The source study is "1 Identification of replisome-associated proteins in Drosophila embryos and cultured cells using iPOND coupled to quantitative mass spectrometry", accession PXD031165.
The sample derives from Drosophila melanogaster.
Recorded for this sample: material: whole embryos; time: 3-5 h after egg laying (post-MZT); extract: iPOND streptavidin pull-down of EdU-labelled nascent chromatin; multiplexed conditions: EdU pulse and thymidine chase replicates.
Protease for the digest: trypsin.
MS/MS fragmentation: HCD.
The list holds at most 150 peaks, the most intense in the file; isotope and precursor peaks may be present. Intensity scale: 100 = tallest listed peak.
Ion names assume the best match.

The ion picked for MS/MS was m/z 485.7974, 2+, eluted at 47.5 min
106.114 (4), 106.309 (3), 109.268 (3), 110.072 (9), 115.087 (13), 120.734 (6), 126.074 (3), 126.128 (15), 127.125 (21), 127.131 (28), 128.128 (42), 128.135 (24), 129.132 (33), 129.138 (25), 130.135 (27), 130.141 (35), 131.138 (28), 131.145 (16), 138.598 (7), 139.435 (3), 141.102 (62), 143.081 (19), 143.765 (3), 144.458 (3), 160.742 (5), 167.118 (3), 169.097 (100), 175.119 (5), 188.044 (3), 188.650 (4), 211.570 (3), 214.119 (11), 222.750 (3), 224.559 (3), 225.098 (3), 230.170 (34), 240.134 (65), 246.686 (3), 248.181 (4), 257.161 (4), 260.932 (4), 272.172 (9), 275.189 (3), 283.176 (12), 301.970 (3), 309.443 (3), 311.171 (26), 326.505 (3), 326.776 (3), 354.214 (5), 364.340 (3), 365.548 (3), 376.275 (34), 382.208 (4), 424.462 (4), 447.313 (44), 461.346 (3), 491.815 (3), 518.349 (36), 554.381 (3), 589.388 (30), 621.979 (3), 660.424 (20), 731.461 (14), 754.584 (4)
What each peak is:
376.28  y1 +K[TMT6plex]
447.31  y2 +A
518.35  y3 +A
589.39  y4 +A
660.42  y5 +A
731.46  y6 +A
143.08  b2 +AA
240.13  b3 +P
311.17  b4 +A
382.21  b5 +A
115.09  a2
283.18  a4
354.21  a5
141.10  int AP-CO
169.10  int AP
214.12  int AAA
230.17  cleaved tag
126.13  reporter ion
127.13  reporter ion
127.13  reporter ion
128.13  reporter ion
128.14  reporter ion
129.13  reporter ion
129.14  reporter ion
130.14  reporter ion
130.14  reporter ion
131.14  reporter ion
131.15  reporter ion
Suggested sequence: AAPAAAAAK[TMT6plex] (confidence 0.99)
Precursor mass error: -0.8 ppm | Backbone bonds with an ion: 7 of 8 | Protein match: Large ribosomal subunit protein eL22 (RpL22, P50887) | Position in protein: 24-32 | Neutral mass: 969.580 Da